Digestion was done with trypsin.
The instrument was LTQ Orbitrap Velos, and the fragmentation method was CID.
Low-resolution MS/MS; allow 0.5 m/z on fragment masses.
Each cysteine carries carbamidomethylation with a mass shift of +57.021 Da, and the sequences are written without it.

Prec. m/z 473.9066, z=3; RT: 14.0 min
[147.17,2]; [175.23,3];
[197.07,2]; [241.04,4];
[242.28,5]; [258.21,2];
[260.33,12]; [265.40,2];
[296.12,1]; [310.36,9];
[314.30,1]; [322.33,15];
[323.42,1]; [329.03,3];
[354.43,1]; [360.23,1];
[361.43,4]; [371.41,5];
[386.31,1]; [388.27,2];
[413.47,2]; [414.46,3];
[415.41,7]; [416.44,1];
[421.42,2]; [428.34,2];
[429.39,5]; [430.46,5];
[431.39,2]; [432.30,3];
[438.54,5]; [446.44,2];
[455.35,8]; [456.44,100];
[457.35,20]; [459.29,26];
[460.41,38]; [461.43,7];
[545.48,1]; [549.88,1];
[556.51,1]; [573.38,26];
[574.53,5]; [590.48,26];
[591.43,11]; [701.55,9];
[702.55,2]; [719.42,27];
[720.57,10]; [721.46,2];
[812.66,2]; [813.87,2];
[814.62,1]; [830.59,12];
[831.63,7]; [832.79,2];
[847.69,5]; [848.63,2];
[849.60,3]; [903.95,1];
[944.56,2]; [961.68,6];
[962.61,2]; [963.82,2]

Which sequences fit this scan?
RATMLQEMHFR, probability 99%

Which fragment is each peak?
{"y1": 175.23, "y2": 322.33, "y3": 459.29, "b4": 460.41, "b4 M+1": 461.43, "b5 or y4-NH3": 573.38, "y4": 590.48, "y4 M+1": 591.43, "b6": 701.55, "b6 M+1": 702.55, "y5": 719.42, "y5 M+1": 720.57, "b7": 830.59, "b7 M+1": 831.63, "y6": 847.69, "y6 M+1": 848.63, "b8-NH3": 944.56, "b8": 961.68, "b8 M+1": 962.61}

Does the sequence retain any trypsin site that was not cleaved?
Total missed: 1 (after R1).

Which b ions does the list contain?
b4, b6, b7 and b8.